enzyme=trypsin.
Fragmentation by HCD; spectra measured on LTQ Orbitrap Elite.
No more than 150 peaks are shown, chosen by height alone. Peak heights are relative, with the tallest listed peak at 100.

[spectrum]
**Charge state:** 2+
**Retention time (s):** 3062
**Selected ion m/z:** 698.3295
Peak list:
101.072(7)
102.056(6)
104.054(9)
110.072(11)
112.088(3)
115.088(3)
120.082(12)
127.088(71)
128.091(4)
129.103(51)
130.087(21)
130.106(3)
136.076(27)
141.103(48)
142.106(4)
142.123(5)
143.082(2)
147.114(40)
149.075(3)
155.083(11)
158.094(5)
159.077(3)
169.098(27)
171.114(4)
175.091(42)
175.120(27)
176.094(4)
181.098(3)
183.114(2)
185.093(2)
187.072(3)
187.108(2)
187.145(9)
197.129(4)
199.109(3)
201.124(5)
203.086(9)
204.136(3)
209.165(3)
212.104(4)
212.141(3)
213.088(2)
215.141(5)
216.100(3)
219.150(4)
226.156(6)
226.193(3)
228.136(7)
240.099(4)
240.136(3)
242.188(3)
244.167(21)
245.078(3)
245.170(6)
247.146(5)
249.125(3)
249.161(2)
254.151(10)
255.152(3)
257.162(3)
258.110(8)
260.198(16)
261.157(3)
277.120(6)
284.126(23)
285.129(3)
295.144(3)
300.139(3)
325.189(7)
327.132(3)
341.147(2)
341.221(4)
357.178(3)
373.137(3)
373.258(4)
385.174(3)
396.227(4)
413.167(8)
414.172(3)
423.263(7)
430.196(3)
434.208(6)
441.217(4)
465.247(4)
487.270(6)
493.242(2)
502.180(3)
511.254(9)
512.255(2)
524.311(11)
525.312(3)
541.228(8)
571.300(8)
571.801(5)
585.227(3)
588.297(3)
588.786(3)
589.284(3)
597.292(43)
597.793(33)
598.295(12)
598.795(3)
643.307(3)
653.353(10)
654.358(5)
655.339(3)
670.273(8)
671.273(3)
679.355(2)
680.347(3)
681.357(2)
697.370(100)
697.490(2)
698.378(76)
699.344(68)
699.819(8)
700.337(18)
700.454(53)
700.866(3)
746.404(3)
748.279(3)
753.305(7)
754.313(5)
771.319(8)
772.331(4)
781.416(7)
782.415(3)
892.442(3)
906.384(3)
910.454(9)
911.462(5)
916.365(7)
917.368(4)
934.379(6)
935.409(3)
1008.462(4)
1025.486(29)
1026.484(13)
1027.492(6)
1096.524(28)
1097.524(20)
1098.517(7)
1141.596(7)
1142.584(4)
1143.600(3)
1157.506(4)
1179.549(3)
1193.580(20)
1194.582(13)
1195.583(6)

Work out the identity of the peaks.
147.114	y1 +K
260.198	y2 +I
423.263	y3 +Y
524.311	y4 +T
653.353	y5 +E
781.416	y6 +Q
910.454	y7 +E
1025.486	y8 +D
1096.524	y9 +A
1193.580	y10 +P
597.292	y10++
203.086	b2 +AM
300.139	b3 +P
129.103	y1-H2O
130.087	y1-NH3
242.188	y2-H2O
892.442	y7-H2O
1008.462	y8-NH3
175.091	a2
284.126	PAD internal
373.137	DEQ internal
413.167	PADE internal
502.180	DEQE internal
541.228	PADEQ internal
670.273	PADEQE internal
101.072	Q immonium
102.056	E immonium
104.054	M immonium
136.076	Y immonium
130.106	y1-H2O isotope
176.094	a2 isotope
285.129	PAD internal isotope
414.172	PADE internal isotope
525.312	y4 isotope
597.793	y10++ isotope
598.295	y10++ 2nd isotope
598.795	y10++ 3rd isotope
654.358	y5 isotope
671.273	PADEQE internal isotope
782.415	y6 isotope
911.462	y7 isotope
1026.484	y8 isotope
1027.492	y8 2nd isotope
1097.524	y9 isotope
1194.582	y10 isotope
1195.583	y10 2nd isotope

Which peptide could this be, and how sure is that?
AMPADEQETYIK (prob. 0.99)